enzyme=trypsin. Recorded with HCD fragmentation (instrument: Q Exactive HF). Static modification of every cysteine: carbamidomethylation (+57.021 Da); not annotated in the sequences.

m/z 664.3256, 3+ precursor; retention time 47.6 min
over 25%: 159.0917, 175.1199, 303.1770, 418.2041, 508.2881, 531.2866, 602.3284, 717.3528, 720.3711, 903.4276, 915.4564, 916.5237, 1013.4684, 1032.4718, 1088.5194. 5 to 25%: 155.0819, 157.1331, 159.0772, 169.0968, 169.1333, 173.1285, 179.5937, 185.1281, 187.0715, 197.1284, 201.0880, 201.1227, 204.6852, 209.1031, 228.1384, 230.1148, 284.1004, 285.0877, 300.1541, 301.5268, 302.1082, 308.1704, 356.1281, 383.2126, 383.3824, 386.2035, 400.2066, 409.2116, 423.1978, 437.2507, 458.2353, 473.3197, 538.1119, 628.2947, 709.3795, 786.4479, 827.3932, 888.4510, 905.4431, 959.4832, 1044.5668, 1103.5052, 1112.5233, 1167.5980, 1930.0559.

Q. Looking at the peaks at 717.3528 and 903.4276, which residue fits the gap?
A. gap=186.0748; residue=tryptophan (W); residue mass=186.0793

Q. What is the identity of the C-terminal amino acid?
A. Arginine, i.e. R.

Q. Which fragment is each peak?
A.
- 175.1199: y1+ +R
- 303.1770: y3+ +AG
- 418.2041: y4+ +D
- 531.2866: y5+ +I
- 602.3284: y6+ +A
- 717.3528: y7+ +D
- 903.4276: y8+ +W
- 1032.4718: y9+ +E
- 1103.5052: y10+ +A
- 201.1227: b2+ +TV
- 437.2507: b4+ +VH
- 508.2881: b5+ +A
- 720.3711: b7+ +PD
- 409.2116: b8++ +P
- 888.4510: b9+ +A
- 959.4832: b10+ +A
- 1088.5194: b11+ +E
- 400.2066: b8-H2O++
- 173.1285: a2+
- 157.1331: internal-AI-CO
- 159.0772: internal-DA-CO
- 169.0968: internal-AP
- 185.1281: internal-AI
- 187.0715: internal-DA
- 201.0880: internal-AE
- 209.1031: internal-HA
- 300.1541: internal-DAI
- 308.1704: internal-VHA
- 159.0917: immonium W

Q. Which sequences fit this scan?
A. TVVHAPDPAAEWDAIDAGR (99%)

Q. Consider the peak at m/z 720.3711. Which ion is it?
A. The ion b7+ gives the peak at m/z 720.3711; it corresponds to the first 7 residues (TVVHAPD), charge 1+.

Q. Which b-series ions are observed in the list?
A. b2, b4, b5, b7, b8, b9, b10 and b11.